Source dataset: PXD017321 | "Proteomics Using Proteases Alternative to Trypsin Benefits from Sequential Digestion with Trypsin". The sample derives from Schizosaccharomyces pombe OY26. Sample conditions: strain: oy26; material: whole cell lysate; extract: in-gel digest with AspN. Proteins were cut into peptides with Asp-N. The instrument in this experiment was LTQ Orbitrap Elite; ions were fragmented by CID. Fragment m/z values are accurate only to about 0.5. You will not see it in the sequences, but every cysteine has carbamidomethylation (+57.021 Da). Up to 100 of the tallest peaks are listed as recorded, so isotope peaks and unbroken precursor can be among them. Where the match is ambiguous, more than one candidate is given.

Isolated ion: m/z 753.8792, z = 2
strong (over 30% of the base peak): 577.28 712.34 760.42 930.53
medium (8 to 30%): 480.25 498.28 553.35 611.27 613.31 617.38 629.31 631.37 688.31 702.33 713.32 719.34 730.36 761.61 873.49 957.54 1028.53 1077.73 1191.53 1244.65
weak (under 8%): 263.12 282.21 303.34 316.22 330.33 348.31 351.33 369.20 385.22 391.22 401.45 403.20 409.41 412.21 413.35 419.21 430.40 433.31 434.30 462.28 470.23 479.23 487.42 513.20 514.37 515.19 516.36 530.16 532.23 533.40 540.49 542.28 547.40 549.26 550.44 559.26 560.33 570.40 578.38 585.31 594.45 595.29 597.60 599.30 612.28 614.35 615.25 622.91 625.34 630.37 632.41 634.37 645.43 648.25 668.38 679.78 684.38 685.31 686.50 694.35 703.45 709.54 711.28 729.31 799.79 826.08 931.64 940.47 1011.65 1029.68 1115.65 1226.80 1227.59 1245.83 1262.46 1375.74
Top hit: DVTNFGIPLASEML
Posterior probability: 99%
Mods: none
Molecular formula: C67H107N15O22S
Precursor mass error: +0.2 ppm
Share of listed intensity explained: 45%
Protein match: Phospho-2-dehydro-3-deoxyheptonate aldolase, tyrosine-inhibited (aro4, Q9UT09)
Labelled peaks: 263.12 = y2 | 316.22 = b3 | 412.21 = b4-H2O | 479.23 = y4 | 532.23 = y5-H2O | 549.26 = a5 | 559.26 = b5-H2O | 560.33 = b5-NH3 | 577.28 = b5 | 578.38 = b5 isotope | 617.38 = b6-NH3 | 634.37 = b6 | 645.43 = y6-H2O | 729.31 = b7-H2O | 730.36 = b7-NH3 | 760.42 = y7 | 761.61 = y7 isotope | 873.49 = y8 | 930.53 = y9 | 931.64 = y9 isotope | 940.47 = b9-NH3 | 957.54 = b9 | 1028.53 = b10 | 1029.68 = b10 isotope | 1077.73 = y10 | 1115.65 = b11 | 1191.53 = y11 | 1227.59 = b12-NH3 | 1244.65 = b12 | 1245.83 = b12 isotope | 1375.74 = b13